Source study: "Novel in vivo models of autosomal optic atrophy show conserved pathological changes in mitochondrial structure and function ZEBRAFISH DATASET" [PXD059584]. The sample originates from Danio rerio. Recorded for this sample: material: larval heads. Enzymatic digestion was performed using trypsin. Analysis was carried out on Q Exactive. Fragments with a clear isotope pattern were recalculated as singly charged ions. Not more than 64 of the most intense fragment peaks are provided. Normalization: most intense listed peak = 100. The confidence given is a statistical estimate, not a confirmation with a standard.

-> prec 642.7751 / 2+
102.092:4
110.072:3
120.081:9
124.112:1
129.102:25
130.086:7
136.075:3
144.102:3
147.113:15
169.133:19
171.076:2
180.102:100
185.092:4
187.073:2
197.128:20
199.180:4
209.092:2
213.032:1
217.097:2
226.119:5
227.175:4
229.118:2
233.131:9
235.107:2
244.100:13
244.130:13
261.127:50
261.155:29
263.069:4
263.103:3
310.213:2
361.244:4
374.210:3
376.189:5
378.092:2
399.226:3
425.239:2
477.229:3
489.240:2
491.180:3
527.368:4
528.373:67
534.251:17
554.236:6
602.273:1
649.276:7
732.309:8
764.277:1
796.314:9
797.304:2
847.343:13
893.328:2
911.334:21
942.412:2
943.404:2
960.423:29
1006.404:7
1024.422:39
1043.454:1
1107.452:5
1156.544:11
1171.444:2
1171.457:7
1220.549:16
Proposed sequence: LM(+15.99)LDM(+15.99)DGTDNK (very high)
Modified residues: oxidation on M2 and oxidation on M5
Formula: C50H85N13O22S2
Calculated monoisotopic mass: 1283.5374 Da
Precursor mass error: -1.3 ppm
Intensity explained: 50%
Bond coverage: 9 of 10
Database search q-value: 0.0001
From protein: phosphopyruvate hydratase (eno1a, Q6IQP5)
Neutral mass: 1283.536 Da
Residues whose order the peaks leave open: T8-D9
Peak assignments:
102.092:4 ?
110.072:3 ?
120.081:9 ?
124.112:1 ?
129.102:25 y1-H2O
130.086:7 y1-NH3
136.075:3 ?
144.102:3 ?
147.113:15 y1
169.133:19 ?
171.076:2 ?
180.102:100 ?
185.092:4 ?
187.073:2 ?
197.128:20 b2-CH4SO
199.180:4 ?
209.092:2 ?
213.032:1 ?
217.097:2 ?
226.119:5 ?
227.175:4 ?
229.118:2 ?
233.131:9 a2
235.107:2 ?
244.100:13 ?
244.130:13 y2-NH3
261.127:50 b2
261.155:29 y2
263.069:4 ?
263.103:3 ?
310.213:2 b3-CH4SO
361.244:4 ?
374.210:3 b3
376.189:5 ?
378.092:2 ?
399.226:3 ?
425.239:2 b4-CH4SO
477.229:3 y4
489.240:2 b4
491.180:3 internal-LDM(+15.99)D
527.368:4 ?
528.373:67 ?
534.251:17 y5
554.236:6 ?
602.273:1 ?
649.276:7 y6
732.309:8 y7-CH4SO
764.277:1 ?
796.314:9 y7
797.304:2 ?
847.343:13 y8-CH4SO
893.328:2 y8-H2O
911.334:21 y8
942.412:2 ?
943.404:2 ?
960.423:29 y9-CH4SO
1006.404:7 ?
1024.422:39 y9
1043.454:1 ?
1107.452:5 ?
1156.544:11 ?
1171.444:2 ?
1171.457:7 y10
1220.549:16 ?